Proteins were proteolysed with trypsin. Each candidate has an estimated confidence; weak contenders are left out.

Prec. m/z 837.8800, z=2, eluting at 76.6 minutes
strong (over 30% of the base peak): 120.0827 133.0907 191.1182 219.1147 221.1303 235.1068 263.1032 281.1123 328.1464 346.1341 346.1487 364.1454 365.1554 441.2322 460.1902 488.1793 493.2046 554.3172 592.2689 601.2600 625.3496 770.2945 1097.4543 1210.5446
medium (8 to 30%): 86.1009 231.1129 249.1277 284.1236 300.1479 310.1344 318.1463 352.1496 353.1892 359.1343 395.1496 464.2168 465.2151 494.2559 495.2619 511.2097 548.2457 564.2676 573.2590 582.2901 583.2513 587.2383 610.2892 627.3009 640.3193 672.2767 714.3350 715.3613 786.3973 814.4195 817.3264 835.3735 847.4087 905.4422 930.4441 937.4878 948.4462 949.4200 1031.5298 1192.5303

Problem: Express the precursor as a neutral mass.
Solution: In daltons, 1673.745, from (m/z − 1.00728) × 2.

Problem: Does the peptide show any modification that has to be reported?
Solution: Yes, it has carbamidomethylation on C6.

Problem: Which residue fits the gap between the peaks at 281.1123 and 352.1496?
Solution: The peaks are 71.0373 apart, matching alanine (A) with residue mass 71.0371.

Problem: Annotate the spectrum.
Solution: a2 at 235.11; b3-H2O at 346.13; int(C[Carbamidomethyl]PTE) at 488.18; immonium F at 120.08; b4-H2O at 493.20; y2 at 281.11; int(PTEI) at 441.23; b10 at 1210.54; b2 at 263.10; b9 at 1097.45; b5-H2O at 592.27; b3 at 364.15; int(PTEIIA) at 625.35; int(PTEII) at 554.32; b10-H2O at 1192.53; int(C[Carbamidomethyl]PT) at 359.13; int(FTFV) at 495.26; b5 at 610.29; a5 at 582.29; y3 at 352.15; b4 at 511.21

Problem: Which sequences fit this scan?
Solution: {"DFTFVC[Carbamidomethyl]PTEIIAFD": "firm"}

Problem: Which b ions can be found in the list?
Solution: b2, b3, b4, b5, b9 and b10.

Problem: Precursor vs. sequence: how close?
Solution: Theoretical m/z = 837.8896, thus error = -11.5 ppm.